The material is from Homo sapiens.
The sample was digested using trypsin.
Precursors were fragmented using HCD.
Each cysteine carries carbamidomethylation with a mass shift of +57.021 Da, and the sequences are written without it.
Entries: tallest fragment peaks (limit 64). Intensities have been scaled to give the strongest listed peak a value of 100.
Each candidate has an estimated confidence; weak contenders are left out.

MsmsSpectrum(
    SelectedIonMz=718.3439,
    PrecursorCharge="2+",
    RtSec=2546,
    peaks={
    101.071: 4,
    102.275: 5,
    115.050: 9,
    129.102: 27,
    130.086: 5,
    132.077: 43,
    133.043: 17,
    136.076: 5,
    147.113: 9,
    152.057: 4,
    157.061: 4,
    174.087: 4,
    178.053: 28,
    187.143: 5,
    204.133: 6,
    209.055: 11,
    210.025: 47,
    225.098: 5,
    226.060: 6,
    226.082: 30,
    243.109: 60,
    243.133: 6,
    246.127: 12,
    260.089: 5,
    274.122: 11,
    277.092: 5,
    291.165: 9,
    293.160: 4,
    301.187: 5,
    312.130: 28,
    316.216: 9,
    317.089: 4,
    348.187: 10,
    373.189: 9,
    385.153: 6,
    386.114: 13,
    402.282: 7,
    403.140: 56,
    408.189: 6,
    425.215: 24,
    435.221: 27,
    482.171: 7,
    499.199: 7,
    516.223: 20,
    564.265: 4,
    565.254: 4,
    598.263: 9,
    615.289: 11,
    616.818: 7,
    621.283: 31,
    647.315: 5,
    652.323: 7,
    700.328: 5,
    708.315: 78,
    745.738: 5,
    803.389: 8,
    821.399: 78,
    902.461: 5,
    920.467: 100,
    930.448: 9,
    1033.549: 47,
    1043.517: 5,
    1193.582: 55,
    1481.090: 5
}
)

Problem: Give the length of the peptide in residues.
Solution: The peptide is 14 residues long.

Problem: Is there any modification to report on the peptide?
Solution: None to report.

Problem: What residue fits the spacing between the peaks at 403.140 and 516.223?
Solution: For a gap of 113.083, the match is leucine or isoleucine (L/I), with residue mass 113.084.

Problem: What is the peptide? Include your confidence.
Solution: NQCIVISGESGSGK
Confidence in the match: firm
Could also be: none in contention

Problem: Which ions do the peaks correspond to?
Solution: 147.113 is y1 +K, 204.133 is y2 +G, 291.165 is y3 +S, 348.187 is y4 +G, 435.221 is y5 +S, 564.265 is y6 +E, 621.283 is y7 +G, 708.315 is y8 +S, 821.399 is y9 +I, 920.467 is y10 +V, 1033.549 is y11 +I, 1193.582 is y12 +C, 243.109 is b2 +NQ, 403.140 is b3 +C, 516.223 is b4 +I, 615.289 is b5 +V, 129.102 is y1-18, 130.086 is y1-17, 803.389 is y9-18, 902.461 is y10-18, 652.323 is y13-18^2, 225.098 is b2-18, 226.082 is b2-17, 386.114 is b3-17, 499.199 is b4-17, 598.263 is b5-17, 246.127 is internal CI-28, 274.122 is internal CI, 373.189 is internal CIV, 101.071 is imm. Q, 133.043 is imm. C(cam)

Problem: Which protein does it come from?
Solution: Unconventional myosin-IXa (MYO9A, B2RTY4), residues 232 to 245 (shared; other genes: 1).

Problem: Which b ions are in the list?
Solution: b2, b3, b4 and b5.

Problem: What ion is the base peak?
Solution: Ion y10 is the peak at m/z 920.467: the last 10 residues (VISGESGSGK), charge 1+.

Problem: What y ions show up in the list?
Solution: y1, y2, y3, y4, y5, y6, y7, y8, y9, y10, y11 and y12.